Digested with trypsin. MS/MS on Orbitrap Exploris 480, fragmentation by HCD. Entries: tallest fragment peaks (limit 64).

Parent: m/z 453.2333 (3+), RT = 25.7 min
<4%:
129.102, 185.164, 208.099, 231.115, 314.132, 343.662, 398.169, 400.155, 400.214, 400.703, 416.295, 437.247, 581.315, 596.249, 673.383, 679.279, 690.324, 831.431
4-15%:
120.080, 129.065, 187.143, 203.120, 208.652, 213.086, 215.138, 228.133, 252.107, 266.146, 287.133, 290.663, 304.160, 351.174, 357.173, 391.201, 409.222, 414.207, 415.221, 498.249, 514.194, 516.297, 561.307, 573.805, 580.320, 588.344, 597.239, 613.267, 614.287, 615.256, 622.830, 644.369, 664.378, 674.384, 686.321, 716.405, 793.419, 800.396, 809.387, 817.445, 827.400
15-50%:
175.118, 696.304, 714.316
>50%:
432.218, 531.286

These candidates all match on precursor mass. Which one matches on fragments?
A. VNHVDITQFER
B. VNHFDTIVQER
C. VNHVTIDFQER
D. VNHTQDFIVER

The answer is B.

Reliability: 0.99
Assigned peaks: y1 175.118, y2 304.160, y3 432.218, y4 531.286, y4^2+ 266.146, y5 644.369, b3 351.174, b5 613.267, b6 714.316, b7 827.400, b7^2+ 414.207, y2-17 287.133, y3-17^2+ 208.099, b5-17 596.249, b6-18 696.304, b7-18 809.387, a6 686.321, internal-TI-28 187.143, internal-TI 215.138, internal-VQ 228.133, internal-NH 252.107, internal-VQE 357.173, Imm-F 120.080